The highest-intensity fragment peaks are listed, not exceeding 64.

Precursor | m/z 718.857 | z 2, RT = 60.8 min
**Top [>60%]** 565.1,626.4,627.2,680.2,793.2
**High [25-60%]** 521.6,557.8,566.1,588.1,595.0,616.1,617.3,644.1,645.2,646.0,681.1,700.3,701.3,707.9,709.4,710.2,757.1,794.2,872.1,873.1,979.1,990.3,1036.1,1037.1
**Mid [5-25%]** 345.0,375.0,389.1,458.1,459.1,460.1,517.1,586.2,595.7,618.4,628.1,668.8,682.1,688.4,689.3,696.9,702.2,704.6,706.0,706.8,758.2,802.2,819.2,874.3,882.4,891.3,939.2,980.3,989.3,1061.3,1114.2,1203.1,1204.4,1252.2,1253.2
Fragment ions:
mz,ion
565.1,y(5)
680.2,y(6)
793.2,y(7)
979.1,y(8)
1036.1,y(9)
1252.2,y(11)
458.1,b(5)
644.1,b(6)
757.1,b(7)
872.1,b(8)
709.4,precursor-H2O 2+
566.1,y(5) isotope
681.1,y(6) isotope
794.2,y(7) isotope
873.1,b(8) isotope
980.3,y(8) isotope
1253.2,y(11) isotope
Top candidate: AISEGWLDPSFSK 0.99
Modifications: none
Neutral mass: 1435.699 Da

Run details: The proteins had been digested by trypsin. Fragmentation mode: CID. MS2 resolution: low (0.5 m/z tolerance).